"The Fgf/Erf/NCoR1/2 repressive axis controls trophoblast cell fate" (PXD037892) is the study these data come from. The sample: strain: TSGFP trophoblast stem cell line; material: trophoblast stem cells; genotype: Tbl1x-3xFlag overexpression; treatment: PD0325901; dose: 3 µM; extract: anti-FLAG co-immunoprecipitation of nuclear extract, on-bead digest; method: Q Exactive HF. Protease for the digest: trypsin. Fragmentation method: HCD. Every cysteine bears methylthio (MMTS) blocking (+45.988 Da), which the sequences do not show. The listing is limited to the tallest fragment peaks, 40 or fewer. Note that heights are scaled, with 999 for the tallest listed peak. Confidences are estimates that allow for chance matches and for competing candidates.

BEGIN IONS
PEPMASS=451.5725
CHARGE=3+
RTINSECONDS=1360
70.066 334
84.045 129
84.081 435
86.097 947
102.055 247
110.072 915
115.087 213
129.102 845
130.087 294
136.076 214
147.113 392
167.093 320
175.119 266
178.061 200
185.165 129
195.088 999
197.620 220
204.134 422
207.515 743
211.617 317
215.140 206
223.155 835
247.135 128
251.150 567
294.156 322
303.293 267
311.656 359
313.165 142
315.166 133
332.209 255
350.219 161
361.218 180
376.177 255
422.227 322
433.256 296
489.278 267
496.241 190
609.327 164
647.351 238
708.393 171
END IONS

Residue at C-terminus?
R = arginine.

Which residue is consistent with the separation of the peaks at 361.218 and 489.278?
Peak-to-peak difference 128.060; matches glutamine (Q), residue mass 128.059.

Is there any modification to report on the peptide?
No, nothing to report.

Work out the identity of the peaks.
84.045,imm E-H2O
86.097,imm L/I
102.055,imm E
110.072,imm H
175.119,y1
211.617,b3²⁺
247.135,b4²⁺
311.656,b5²⁺
315.166,int QSV
361.218,y3
376.177,b6²⁺
422.227,b3
489.278,y4

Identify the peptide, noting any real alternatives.
RQHAEELQSVR
Posterior probability: 0.99
Likely also present: GHVIYEGK (2+), giving y1 147.113, b2 195.088, y2 204.134, b3 294.156, y4 496.241, y5 609.327, y6 708.393